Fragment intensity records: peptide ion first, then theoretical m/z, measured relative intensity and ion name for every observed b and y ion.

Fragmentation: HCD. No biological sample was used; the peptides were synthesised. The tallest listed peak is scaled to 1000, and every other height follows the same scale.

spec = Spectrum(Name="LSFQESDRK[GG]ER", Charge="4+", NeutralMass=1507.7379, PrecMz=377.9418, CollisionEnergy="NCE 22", mz=[175.119, 201.123, 302.158, 348.192, 351.704, 387.858, 409.217, 436.881, 452.733, 465.892, 476.250, 517.255, 581.284, 654.818], RelativeIntensity=[20, 120, 20, 10, 50, 50, 80, 240, 460, 140, 50, 730, 1000, 50], ion=["y(1)", "b(2)", "y(6)^3", "b(3)", "y(4)^2", "y(8)^3", "y(5)^2", "y(9)^3", "y(6)^2", "y(10)^3", "b(4)", "y(7)^2", "y(8)^2", "y(9)^2"])

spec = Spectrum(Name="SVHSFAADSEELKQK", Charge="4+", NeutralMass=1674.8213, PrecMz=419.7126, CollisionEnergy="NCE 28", mz=[147.113, 187.108, 258.679, 275.171, 315.156, 323.200, 324.167, 326.170, 387.721, 403.266, 411.199, 431.237, 488.751, 497.248, 516.350, 524.269, 530.270, 558.267, 559.788, 629.304, 645.393, 676.838, 700.341, 774.436, 861.468, 976.495], RelativeIntensity=[300, 20, 50, 110, 70, 20, 150, 20, 70, 180, 170, 700, 1000, 100, 190, 840, 120, 200, 170, 370, 290, 20, 10, 140, 170, 90], ion=["y(1)", "b(2)", "y(4)^2", "y(2)", "b(6)^2", "y(5)^2", "b(3)", "y(8)^3", "y(6)^2", "y(3)", "b(4)", "y(7)^2", "y(8)^2", "y(13)^3", "y(4)", "y(9)^2", "y(14)^3", "b(5)", "y(10)^2", "b(6)", "y(5)", "y(12)^2", "b(7)", "y(6)", "y(7)", "y(8)"])

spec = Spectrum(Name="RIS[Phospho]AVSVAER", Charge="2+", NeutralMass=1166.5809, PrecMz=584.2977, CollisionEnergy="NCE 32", mz=[175.119, 270.192, 304.162, 375.199, 437.191, 474.267, 561.299, 607.296, 660.367, 694.328, 731.405, 864.434, 898.403, 993.477], RelativeIntensity=[1000, 210, 60, 70, 30, 40, 230, 90, 180, 40, 560, 50, 80, 110], ion=["y(1)", "b(2)", "y(2)", "y(3)", "b(3)", "y(4)", "y(5)", "b(5)", "y(6)", "b(6)", "y(7)", "b(8)", "y(8)", "b(9)"])

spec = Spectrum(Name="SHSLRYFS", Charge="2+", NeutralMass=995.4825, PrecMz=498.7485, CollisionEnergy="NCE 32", mz=[106.050, 225.098, 253.118, 291.161, 312.130, 372.693, 446.227, 455.233, 572.283, 581.315, 685.367, 744.379, 772.399, 909.458], RelativeIntensity=[100, 640, 20, 50, 40, 60, 150, 240, 40, 30, 190, 30, 1000, 20], ion=["y(1)", "b(2)", "y(2)", "b(5)^2", "b(3)", "b(6)^2", "b(7)^2", "y(7)^2", "y(4)", "b(5)", "y(5)", "b(6)", "y(6)", "y(7)"])

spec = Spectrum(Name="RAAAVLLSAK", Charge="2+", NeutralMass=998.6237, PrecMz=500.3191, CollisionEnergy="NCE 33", mz=[147.113, 218.150, 291.690, 305.182, 348.232, 370.220, 391.748, 418.266, 469.288, 531.350, 582.372, 695.456, 701.456, 772.493, 782.488, 843.530, 853.525], RelativeIntensity=[550, 350, 90, 400, 80, 60, 50, 100, 550, 50, 1000, 470, 10, 30, 380, 30, 270], ion=["y(1)", "y(2)", "b(6)^2", "y(3)", "b(7)^2", "b(4)", "b(8)^2", "y(4)", "b(5)", "y(5)", "b(6)", "b(7)", "y(7)", "y(8)", "b(8)", "y(9)", "b(9)"])

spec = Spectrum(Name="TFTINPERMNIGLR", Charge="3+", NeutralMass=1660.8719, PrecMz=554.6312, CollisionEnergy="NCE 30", mz=[175.119, 249.123, 345.224, 350.171, 430.250, 543.298, 600.319, 656.861, 707.385, 780.919], RelativeIntensity=[50, 120, 20, 40, 20, 220, 320, 240, 1000, 60], ion=["y(1)", "b(2)", "y(3)", "b(3)", "y(7)^2", "y(9)^2", "y(10)^2", "y(11)^2", "y(12)^2", "y(13)^2"])

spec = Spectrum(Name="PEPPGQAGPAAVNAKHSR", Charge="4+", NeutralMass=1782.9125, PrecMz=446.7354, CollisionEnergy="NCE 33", mz=[175.119, 200.109, 227.103, 262.151, 299.675, 324.155, 350.865, 356.696, 369.872, 399.210, 406.230, 421.208, 441.749, 477.267, 478.230, 519.946, 525.794, 527.305, 554.305, 589.823, 598.342, 606.288, 677.325, 712.385, 734.347, 811.453, 882.490, 902.437, 953.528], RelativeIntensity=[220, 70, 270, 220, 20, 300, 600, 220, 40, 480, 300, 60, 650, 770, 620, 40, 1000, 250, 580, 190, 350, 880, 60, 840, 100, 440, 420, 40, 230], ion=["y(1)", "y(3)^2", "b(2)", "y(2)", "y(5)^2", "b(3)", "y(10)^3", "y(6)^2", "y(11)^3", "y(3)", "y(7)^2", "b(4)", "y(8)^2", "y(9)^2", "b(5)", "y(16)^3", "y(10)^2", "y(4)", "y(11)^2", "y(12)^2", "y(5)", "b(6)", "b(7)", "y(6)", "b(8)", "y(7)", "y(8)", "b(10)", "y(9)"])

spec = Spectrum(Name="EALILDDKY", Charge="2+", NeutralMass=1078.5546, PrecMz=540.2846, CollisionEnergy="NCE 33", mz=[182.081, 201.087, 310.176, 314.171, 383.703, 425.203, 427.255, 540.230, 653.314, 766.398, 879.482, 950.519], RelativeIntensity=[100, 580, 310, 330, 20, 390, 40, 480, 1000, 420, 170, 20], ion=["y(1)", "b(2)", "y(2)", "b(3)", "y(6)^2", "y(3)", "b(4)", "y(4)", "y(5)", "y(6)", "y(7)", "y(8)"])

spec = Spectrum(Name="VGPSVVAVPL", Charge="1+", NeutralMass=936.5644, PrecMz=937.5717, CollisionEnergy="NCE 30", mz=[229.155, 254.150, 341.182, 440.250, 539.319, 610.356, 709.424], RelativeIntensity=[190, 40, 140, 390, 200, 1000, 420], ion=["y(2)", "b(3)", "b(4)", "b(5)", "b(6)", "b(7)", "b(8)"])

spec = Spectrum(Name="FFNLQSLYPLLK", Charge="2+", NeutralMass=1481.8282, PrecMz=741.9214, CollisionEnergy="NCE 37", mz=[147.113, 260.197, 295.144, 373.281, 409.187, 470.334, 522.271, 633.397, 746.481, 833.513, 961.572, 1074.656, 1188.699], RelativeIntensity=[90, 260, 350, 60, 290, 1000, 50, 180, 40, 150, 70, 40, 40], ion=["y(1)", "y(2)", "b(2)", "y(3)", "b(3)", "y(4)", "b(4)", "y(5)", "y(6)", "y(7)", "y(8)", "y(9)", "y(10)"])

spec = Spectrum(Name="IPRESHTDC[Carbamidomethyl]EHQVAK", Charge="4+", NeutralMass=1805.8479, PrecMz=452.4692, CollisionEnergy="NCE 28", mz=[147.113, 218.150, 291.672, 317.218, 360.693, 408.852, 436.208, 437.863, 445.277, 454.867, 468.730, 493.722, 496.288, 497.553, 530.576, 532.911, 544.245, 554.255, 565.262, 582.336, 583.320, 613.267, 681.796, 745.826], RelativeIntensity=[114, 68, 23, 45, 91, 45, 68, 136, 68, 68, 45, 68, 91, 295, 136, 23, 227, 159, 1000, 23, 23, 68, 114, 23], ion=["y(1)", "y(2)", "y(5)^2", "y(3)", "b(6)^2", "y(10)^3", "y(7)^2", "y(11)^3", "y(4)", "b(11)^3", "b(8)^2", "y(8)^2", "b(4)", "b(12)^3", "b(13)^3", "y(13)^3", "y(9)^2", "b(14)^3", "y(14)^3", "y(5)", "b(5)", "b(10)^2", "b(11)^2", "b(12)^2"])

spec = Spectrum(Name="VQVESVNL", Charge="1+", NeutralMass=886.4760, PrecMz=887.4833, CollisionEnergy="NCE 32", mz=[228.134, 246.145, 327.203, 345.213, 432.245, 456.245, 543.277, 642.346], RelativeIntensity=[1000, 330, 470, 10, 20, 200, 240, 330], ion=["b(2)", "y(2)", "b(3)", "y(3)", "y(4)", "b(4)", "b(5)", "b(6)"])

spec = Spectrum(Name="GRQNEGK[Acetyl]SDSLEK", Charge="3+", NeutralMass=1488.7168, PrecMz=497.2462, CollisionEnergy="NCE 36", mz=[147.113, 214.130, 276.155, 293.141, 342.188, 389.239, 406.704, 424.722, 456.231, 476.271, 585.274, 591.298, 642.295, 678.330, 812.401, 848.436, 905.457], RelativeIntensity=[190, 140, 260, 20, 110, 120, 10, 40, 360, 370, 190, 240, 460, 1000, 70, 120, 120], ion=["y(1)", "b(2)", "y(2)", "b(5)^2", "b(3)", "y(3)", "b(7)^2", "y(7)^2", "b(4)", "y(4)", "b(5)", "y(5)", "b(6)", "y(6)", "b(7)", "y(7)", "y(8)"])